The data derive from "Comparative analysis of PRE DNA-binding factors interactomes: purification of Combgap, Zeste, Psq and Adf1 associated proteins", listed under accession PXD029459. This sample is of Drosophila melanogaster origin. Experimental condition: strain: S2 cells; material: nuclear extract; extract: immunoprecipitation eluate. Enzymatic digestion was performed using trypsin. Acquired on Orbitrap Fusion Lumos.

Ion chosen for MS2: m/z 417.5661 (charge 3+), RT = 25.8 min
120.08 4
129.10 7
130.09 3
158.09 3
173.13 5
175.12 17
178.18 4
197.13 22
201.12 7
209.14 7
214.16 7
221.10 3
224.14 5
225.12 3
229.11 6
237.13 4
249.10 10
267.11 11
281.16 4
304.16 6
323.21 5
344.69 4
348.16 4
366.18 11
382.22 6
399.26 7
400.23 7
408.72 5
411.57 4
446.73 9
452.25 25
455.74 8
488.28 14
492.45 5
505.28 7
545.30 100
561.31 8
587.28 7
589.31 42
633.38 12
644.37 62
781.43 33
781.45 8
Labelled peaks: {"545.30": "y5", "644.37": "y6", "589.31": "b5-18", "781.43": "y7", "452.25": "b4-18", "175.12": "y1", "488.28": "y4", "267.11": "internal-EH", "366.18": "internal-VEH", "249.10": "internal-EH-18", "446.73": "y8-18^2", "455.74": "y8^2", "214.16": "a2", "505.28": "y9^2", "304.16": "y2", "323.21": "b3-18", "224.14": "b2-18", "408.72": "b8-18^2", "411.57": "parent-18^3", "344.69": "b6-18^2", "158.09": "y1-17"}
Peptide: QLVEHVGALER (0.99)
Modifications: none | Calculated monoisotopic mass: 1249.6779 Da | Share of listed intensity explained: 73% | Bond coverage: 8 of 10 | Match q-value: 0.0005 | Source protein: RE72291p (GM130, Q8IGK8) | Location: 358-368 | Species: Drosophila melanogaster | Observed mass: 1249.676 Da